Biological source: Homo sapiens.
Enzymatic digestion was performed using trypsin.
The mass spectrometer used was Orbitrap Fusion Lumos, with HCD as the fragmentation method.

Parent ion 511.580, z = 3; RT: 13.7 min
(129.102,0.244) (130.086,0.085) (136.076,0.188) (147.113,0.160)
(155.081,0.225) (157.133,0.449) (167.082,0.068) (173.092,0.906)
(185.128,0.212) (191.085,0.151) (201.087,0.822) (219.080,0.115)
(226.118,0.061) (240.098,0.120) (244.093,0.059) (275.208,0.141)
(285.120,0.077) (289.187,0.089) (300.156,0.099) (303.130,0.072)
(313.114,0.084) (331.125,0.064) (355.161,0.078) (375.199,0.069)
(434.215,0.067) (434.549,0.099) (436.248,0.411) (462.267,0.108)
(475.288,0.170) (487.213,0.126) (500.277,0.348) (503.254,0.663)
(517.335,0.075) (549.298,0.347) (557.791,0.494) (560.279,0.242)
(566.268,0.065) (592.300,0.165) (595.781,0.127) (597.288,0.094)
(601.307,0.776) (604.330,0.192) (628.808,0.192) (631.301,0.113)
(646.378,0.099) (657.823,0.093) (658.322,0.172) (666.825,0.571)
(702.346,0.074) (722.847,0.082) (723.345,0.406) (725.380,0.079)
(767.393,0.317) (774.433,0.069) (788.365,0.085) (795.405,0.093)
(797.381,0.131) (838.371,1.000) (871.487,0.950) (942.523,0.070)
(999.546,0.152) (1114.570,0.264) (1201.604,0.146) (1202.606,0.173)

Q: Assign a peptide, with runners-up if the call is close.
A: AEMSN(deam)GAPQELEKK, 0.99

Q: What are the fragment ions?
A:
- 147.113: y1+
- 275.208: y2+
- 517.335: y4+
- 646.378: y5+
- 774.433: y6+
- 871.487: y7+
- 436.248: y7++
- 942.523: y8+
- 999.546: y9+
- 500.277: y9++
- 1114.570: y10+
- 557.791: y10++
- 1201.604: y11+
- 601.307: y11++
- 666.825: y12++
- 201.087: b2+
- 129.102: y1-H2O+
- 130.086: y1-NH3+
- 592.300: y11-H2O++
- 657.823: y12-H2O++
- 173.092: a2+
- 191.085: MS-CO internal
- 219.080: MS internal
- 226.118: PQ internal
- 244.093: N(deam)GA internal
- 331.125: SN(deam)GA internal
- 355.161: PQE internal
- 597.288: PQELE internal
- 725.380: PQELEK internal
- 1202.606: y11+ isotope

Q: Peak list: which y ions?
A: y1, y2, y4, y5, y6, y7, y8, y9, y10, y11 and y12.